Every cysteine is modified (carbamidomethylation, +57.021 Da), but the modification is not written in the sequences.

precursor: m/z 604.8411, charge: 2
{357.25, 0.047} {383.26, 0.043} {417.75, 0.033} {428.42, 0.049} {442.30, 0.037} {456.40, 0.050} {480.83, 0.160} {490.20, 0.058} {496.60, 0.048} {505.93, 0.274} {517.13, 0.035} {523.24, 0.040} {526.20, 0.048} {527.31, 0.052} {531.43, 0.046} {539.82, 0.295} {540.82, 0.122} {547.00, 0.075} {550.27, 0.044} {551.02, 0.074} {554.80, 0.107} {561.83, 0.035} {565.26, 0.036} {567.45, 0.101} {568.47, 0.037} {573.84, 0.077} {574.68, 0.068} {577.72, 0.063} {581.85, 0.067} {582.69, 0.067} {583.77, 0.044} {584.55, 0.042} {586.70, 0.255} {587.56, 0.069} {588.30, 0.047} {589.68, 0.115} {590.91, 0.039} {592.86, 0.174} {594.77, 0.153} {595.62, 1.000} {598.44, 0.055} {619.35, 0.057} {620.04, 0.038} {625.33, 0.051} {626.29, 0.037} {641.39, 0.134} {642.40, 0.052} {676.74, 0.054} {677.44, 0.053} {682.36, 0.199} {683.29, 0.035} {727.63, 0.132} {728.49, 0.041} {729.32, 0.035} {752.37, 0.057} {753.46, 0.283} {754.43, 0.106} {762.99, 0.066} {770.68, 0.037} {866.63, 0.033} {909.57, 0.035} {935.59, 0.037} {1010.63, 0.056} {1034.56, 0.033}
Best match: VKLDGS(+79.97)RLIK
Posterior probability: 99%
Next best: -
PTMs: phosphorylation on S6 | Chemical formula: C50H94N15O17P | Monoisotopic mass: 1207.6690 Da | Precursor error: -1.1 ppm | Protein match: Small ribosomal subunit protein eS7 (Rps7, P62082) | Residues: 146-155 | Observed mass: 1207.668 Da | Order not fixed by the main ion series: V1-D4, G5-K10
Assigned peaks:
{357.25, 0.047} [none] {383.26, 0.043} [none] {417.75, 0.033} [none] {428.42, 0.049} [none] {442.30, 0.037} [none] {456.40, 0.050} [b4] {480.83, 0.160} [none] {490.20, 0.058} [none] {496.60, 0.048} [none] {505.93, 0.274} [none] {517.13, 0.035} [none] {523.24, 0.040} [none] {526.20, 0.048} [none] {527.31, 0.052} [none] {531.43, 0.046} [none] {539.82, 0.295} [none] {540.82, 0.122} [none] {547.00, 0.075} [none] {550.27, 0.044} [none] {551.02, 0.074} [none] {554.80, 0.107} [none] {561.83, 0.035} [none] {565.26, 0.036} [none] {567.45, 0.101} [none] {568.47, 0.037} [none] {573.84, 0.077} [none] {574.68, 0.068} [none] {577.72, 0.063} [none] {581.85, 0.067} [none] {582.69, 0.067} [none] {583.77, 0.044} [none] {584.55, 0.042} [none] {586.70, 0.255} [none] {587.56, 0.069} [none] {588.30, 0.047} [none] {589.68, 0.115} [none] {590.91, 0.039} [none] {592.86, 0.174} [none] {594.77, 0.153} [none] {595.62, 1.000} [precursor-H2O++] {598.44, 0.055} [y5-H3PO4] {619.35, 0.057} [none] {620.04, 0.038} [none] {625.33, 0.051} [none] {626.29, 0.037} [none] {641.39, 0.134} [none] {642.40, 0.052} [none] {676.74, 0.054} [none] {677.44, 0.053} [none] {682.36, 0.199} [none] {683.29, 0.035} [none] {727.63, 0.132} [none] {728.49, 0.041} [none] {729.32, 0.035} [none] {752.37, 0.057} [none] {753.46, 0.283} [y6] {754.43, 0.106} [y6 M+1] {762.99, 0.066} [none] {770.68, 0.037} [none] {866.63, 0.033} [none] {909.57, 0.035} [none] {935.59, 0.037} [none] {1010.63, 0.056} [none] {1034.56, 0.033} [none]

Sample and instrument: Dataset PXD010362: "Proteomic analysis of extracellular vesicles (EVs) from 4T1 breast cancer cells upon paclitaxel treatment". Sampled organism(s): Mus musculus. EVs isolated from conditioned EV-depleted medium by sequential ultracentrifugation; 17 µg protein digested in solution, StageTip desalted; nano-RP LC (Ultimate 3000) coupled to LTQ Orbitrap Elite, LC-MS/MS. Experimental condition: strain: 4T1; material: extracellular vesicles; treatment: vehicle (cremophor); time: 72 h; medium: EV-depleted medium with 5% FBS. Source instrument: LTQ Orbitrap Elite. The fragment scans are low resolution (about ±0.5 m/z).